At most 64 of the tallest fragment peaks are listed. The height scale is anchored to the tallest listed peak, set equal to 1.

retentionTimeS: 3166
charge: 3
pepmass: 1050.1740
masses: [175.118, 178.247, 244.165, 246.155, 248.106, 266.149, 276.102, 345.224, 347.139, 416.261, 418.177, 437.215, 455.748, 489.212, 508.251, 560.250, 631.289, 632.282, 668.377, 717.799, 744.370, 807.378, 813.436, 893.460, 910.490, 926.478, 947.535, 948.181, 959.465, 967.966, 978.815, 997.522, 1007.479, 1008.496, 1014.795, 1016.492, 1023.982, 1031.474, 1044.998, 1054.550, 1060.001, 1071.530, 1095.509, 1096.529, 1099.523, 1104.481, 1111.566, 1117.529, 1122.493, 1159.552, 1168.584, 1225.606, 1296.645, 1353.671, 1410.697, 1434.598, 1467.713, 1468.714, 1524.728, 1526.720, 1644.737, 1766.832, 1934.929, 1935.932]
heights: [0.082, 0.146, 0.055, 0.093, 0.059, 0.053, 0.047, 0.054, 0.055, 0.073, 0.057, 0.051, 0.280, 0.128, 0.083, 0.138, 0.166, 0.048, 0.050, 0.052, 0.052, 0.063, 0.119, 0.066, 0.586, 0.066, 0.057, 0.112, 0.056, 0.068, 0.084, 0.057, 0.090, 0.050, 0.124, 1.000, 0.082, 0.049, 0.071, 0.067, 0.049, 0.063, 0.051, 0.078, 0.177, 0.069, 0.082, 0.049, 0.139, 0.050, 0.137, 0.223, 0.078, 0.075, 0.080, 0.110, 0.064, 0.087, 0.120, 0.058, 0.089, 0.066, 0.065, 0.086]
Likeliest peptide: (+57.02)-M(+15.99)AAAAAALSGAGTPPAGGGAGGGGAGGGGSPPGGWAVAR
ID confidence: 75%
Other possibilities: none close
Neutral mass: 3147.500 Da
Peak assignments: 175.12 y1, 246.16 y2, 345.22 y3, 416.26 y4, 813.44 y8, 910.49 y9, 455.75 y9^2+, 997.52 y10, 1054.55 y11, 1111.57 y12, 1168.58 y13, 1225.61 y14, 1296.65 y15, 1353.67 y16, 1410.70 y17, 1467.71 y18, 1524.73 y19, 1766.83 y23, 1934.93 y25, 967.97 y25^2+, 1159.55 y30^2+, 276.10 b2, 347.14 b3, 418.18 b4, 489.21 b5, 560.25 b6, 631.29 b7, 744.37 b8, 959.47 b11, 1016.49 b12, 1117.53 b13, 893.46 y9-NH3, 1007.48 y26-H2O^2+, 1099.52 b13-H2O, 248.11 a2, 266.15 int(PPA), 437.22 int(PPAGGG), 1468.71 y18 isotope, 1935.93 y25 isotope

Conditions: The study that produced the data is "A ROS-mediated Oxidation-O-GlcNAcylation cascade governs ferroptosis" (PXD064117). Derived from Homo sapiens. Digest: trypsin. The fragmentation method was HCD, and the measurements were made on Orbitrap Fusion Lumos.